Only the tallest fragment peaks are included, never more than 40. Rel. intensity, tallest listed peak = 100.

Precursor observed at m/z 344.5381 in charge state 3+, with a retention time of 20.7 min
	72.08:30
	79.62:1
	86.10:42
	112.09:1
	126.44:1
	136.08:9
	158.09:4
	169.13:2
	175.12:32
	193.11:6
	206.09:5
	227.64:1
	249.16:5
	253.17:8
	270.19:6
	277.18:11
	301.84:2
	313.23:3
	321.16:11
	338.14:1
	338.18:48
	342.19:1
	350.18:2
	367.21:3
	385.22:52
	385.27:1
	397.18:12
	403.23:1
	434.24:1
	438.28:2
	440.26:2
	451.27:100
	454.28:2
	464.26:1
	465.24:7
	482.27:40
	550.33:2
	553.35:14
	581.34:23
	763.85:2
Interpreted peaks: 451.27: y_3, 385.22: b_3, 338.18: y_2, 86.10: L/I immonium, 482.27: b_4, 175.12: y_1, 72.08: V immonium, 581.34: b_5, 553.35: a_5, 321.16: y_2-NH3, 136.08: Y immonium, 253.17: b_2-NH3, 465.24: b_4-NH3, 193.11: b_3 2+, 270.19: b_2, 158.09: y_1-NH3, 367.21: b_3-H2O, 454.28: a_4, 464.26: b_4-H2O, 434.24: y_3-NH3, 112.09: R-NH3 immonium
Proposed peptide: LRDPVIYR
Confidence: almost certain
Modifications: none; Chemical formula: C47H78N14O12; Bonds covered: 6 of 7; From protein: glutamate--tRNA ligase (SMACR_05130, A0A8S8ZMM9); Taxon: Sordaria macrospora; Neutral mass: 1030.592 Da; Specificity: one end was not made by the enzyme

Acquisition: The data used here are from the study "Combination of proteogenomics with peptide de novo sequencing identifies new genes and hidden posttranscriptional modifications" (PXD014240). Sample origin: Sordaria macrospora. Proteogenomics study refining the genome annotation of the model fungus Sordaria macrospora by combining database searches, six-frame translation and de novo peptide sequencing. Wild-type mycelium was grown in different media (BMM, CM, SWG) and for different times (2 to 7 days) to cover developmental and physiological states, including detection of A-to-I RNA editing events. The sample: strain: R19027 (wild type); genotype: wild type; genome: PRJNA391581; material: mycelium; time: 7 days; medium: BMM liquid medium; method: trypsin digestion, pH 8. The digestion used trypsin.